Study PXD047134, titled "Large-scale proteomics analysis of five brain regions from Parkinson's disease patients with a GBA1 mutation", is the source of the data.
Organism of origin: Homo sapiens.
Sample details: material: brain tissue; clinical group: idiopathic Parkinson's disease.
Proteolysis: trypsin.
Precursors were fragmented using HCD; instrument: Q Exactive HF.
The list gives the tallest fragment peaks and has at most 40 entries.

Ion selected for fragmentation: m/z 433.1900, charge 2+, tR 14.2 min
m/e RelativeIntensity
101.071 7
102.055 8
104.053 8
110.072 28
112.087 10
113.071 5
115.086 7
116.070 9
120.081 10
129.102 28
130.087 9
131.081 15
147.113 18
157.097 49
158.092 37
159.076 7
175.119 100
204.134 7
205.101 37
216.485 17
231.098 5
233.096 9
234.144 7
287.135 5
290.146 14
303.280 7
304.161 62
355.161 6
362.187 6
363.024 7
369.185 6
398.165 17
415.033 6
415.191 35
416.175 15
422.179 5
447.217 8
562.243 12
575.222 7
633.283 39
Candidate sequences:
1. TMADGNEK (0.99)
Modifications: none; Calculated monoisotopic mass: 864.3647 Da; Error: +0.8 ppm; Share of listed intensity explained: 25%; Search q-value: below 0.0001; Organism: Homo sapiens; Observed mass: 864.365 Da; Order not shown by the fragments: T1-M2, G5-E7
Ion assignments:
147.11  y1
447.22  y4
562.24  y5
633.28  y6
233.10  b2
129.10  y1-H2O
130.09  y1-NH3
205.10  a2
102.06  immonium E
104.05  immonium M